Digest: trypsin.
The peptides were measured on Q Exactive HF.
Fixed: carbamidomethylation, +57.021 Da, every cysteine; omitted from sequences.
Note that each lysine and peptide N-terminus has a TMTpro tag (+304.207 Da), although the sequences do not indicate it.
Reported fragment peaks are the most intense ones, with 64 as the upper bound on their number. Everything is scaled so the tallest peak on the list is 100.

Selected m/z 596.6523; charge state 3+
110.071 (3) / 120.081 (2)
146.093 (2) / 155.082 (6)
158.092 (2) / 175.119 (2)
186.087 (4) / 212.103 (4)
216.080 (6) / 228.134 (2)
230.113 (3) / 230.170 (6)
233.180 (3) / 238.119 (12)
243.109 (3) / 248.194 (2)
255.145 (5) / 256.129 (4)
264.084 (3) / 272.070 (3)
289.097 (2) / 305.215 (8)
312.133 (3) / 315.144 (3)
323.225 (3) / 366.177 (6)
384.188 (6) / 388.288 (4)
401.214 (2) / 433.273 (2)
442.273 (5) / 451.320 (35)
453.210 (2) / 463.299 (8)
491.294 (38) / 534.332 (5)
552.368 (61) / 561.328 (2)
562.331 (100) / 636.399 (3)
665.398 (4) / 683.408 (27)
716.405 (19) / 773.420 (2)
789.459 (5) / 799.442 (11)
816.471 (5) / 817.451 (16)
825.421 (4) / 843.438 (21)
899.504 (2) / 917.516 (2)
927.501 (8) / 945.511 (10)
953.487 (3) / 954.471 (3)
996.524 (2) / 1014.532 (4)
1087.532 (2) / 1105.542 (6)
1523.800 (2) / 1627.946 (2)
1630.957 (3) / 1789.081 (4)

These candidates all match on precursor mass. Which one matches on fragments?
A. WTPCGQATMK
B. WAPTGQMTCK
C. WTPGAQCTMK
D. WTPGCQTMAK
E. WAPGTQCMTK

E: WAPGTQCMTK. b and y ions with a match: 4 for A, 6 for B, 7 for C, 2 for D and 10 for E.

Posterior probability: 99%
Fragment assignments: {"451.320": "y1+", "552.368": "y2+", "683.408": "y3+", "843.438": "y4+", "491.294": "b1+", "562.331": "b2+", "716.405": "b4+", "817.451": "b5+", "945.511": "b6+", "1105.542": "b7+", "665.398": "y3-H2O+", "825.421": "y4-H2O+", "953.487": "y5-H2O+", "954.471": "y5-NH3+", "799.442": "b5-H2O+", "927.501": "b6-H2O+", "1087.532": "b7-H2O+", "463.299": "a1+", "534.332": "a2+", "789.459": "a5+", "917.516": "a6+", "155.082": "internal PG", "212.103": "internal TQ-H2O", "230.113": "internal TQ", "238.119": "internal PGT-H2O", "256.129": "internal PGT", "289.097": "internal QC", "384.188": "internal PGTQ", "305.215": "cleaved tag"}